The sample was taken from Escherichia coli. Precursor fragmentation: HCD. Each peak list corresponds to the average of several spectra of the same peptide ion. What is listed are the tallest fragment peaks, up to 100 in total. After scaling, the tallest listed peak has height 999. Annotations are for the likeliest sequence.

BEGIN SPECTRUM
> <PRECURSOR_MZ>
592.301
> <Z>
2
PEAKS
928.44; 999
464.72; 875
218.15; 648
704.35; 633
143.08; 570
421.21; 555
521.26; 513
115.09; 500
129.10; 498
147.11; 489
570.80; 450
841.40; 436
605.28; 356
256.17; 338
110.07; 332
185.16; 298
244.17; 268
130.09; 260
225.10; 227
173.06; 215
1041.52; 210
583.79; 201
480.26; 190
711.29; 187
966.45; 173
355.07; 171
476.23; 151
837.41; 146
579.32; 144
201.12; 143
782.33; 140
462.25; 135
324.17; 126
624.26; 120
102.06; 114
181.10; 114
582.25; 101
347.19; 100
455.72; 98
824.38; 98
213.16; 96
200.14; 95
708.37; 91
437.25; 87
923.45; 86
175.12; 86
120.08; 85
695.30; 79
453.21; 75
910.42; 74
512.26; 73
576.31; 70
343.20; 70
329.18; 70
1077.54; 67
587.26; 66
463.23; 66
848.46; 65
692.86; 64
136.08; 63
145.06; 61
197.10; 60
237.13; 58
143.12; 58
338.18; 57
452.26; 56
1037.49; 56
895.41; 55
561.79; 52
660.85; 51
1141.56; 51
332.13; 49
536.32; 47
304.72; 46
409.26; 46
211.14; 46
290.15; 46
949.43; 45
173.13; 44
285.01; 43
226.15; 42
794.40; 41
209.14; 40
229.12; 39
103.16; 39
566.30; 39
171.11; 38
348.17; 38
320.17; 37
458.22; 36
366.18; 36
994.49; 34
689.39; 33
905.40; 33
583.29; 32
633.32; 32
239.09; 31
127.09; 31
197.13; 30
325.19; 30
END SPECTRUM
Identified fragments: 147.11 is y1, 218.15 is y2, 347.19 is y3, 476.23 is y4, 605.28 is y5, 704.35 is y6, 841.40 is y7, 421.21 is y7++, 928.44 is y8, 464.72 is y8++, 1041.52 is y9, 521.26 is y9++, 143.08 is b1, 256.17 is b2, 343.20 is b3, 480.26 is b4, 579.32 is b5, 708.37 is b6, 837.41 is b7, 966.45 is b8, 1037.49 is b9, 129.10 is y1-H2O, 130.09 is y1-NH3, 200.14 is y2-H2O, 201.12 is y2-NH3, 329.18 is y3-H2O, 458.22 is y4-H2O, 587.26 is y5-H2O, 824.38 is y7-NH3, 910.42 is y8-H2O, 455.72 is y8-H2O++, 512.26 is y9-H2O++, 325.19 is b3-H2O, 462.25 is b4-H2O, 115.09 is a1, 452.26 is a4, 583.29 is precursor-H2O++, 583.79 is precursor-NH3++, 197.10 is internal SH-CO, 209.14 is internal HV-CO, 225.10 is internal SH, 229.12 is internal VE, 237.13 is internal HV, 320.17 is internal ISH-H2O, 324.17 is internal SHV, 338.18 is internal ISH, 348.17 is internal HVE-H2O, 366.18 is internal HVE, 437.25 is internal ISHV, 453.21 is internal SHVE, 102.06 is E immonium, 110.07 is H immonium
Proposed sequence: (+43.01)-VISHVEEEAK
Probability correct: 99%
Theoretical neutral mass: 1182.5881 Da
Share of listed intensity explained: 74%
Cleavages seen: 9 of 9
From protein: Universal stress protein F (uspF, P37903)
Stretches of unproven order: none